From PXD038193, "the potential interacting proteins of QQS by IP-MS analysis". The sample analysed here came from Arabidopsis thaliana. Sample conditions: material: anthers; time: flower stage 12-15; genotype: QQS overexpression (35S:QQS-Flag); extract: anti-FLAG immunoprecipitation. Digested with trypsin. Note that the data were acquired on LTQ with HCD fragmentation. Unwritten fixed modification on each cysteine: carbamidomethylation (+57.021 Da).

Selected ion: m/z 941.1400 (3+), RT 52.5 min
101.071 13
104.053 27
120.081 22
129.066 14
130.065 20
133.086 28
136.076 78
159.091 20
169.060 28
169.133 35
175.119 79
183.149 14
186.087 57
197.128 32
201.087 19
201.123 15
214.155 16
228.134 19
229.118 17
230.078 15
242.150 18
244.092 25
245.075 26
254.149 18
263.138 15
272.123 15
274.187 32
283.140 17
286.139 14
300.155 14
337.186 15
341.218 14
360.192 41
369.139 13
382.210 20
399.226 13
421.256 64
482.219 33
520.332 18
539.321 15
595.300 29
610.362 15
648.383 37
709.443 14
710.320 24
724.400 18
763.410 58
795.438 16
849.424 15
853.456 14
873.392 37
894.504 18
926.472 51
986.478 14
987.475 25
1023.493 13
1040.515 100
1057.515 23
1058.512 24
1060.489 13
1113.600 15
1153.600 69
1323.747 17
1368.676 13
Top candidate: GQPVGTLAAVDNTTDEVLNYDQVFVR - very strong
PTMs: none; Molecular formula: C123H193N33O43; Precursor mass error: +1.8 ppm; Bonds covered: 14 of 25; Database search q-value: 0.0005; Protein's organism: Arabidopsis thaliana; Measured neutral mass: 2820.398 Da
Identified fragments: y1 = 175.12, y2 = 274.19, y3 = 421.26, y5 = 648.38, y6 = 763.41, y7 = 926.47, y8 = 1040.52, y9 = 1153.60, b2 = 186.09, b3 = 283.14, b4 = 382.21, b8 = 724.40, b9 = 795.44, b10 = 894.50, y8-NH3 = 1023.49, b2-NH3 = 169.06, internal PV-CO = 169.13, internal PV = 197.13, internal EV-CO = 201.12, internal LN = 228.13, internal EV = 229.12, internal DN = 230.08, internal AAV = 242.15, internal DQ = 244.09, internal DE = 245.08, internal PVG = 254.15, internal AVD = 286.14, internal PVGTLA = 539.32, imm(Q) = 101.07, imm(F) = 120.08, imm(Y) = 136.08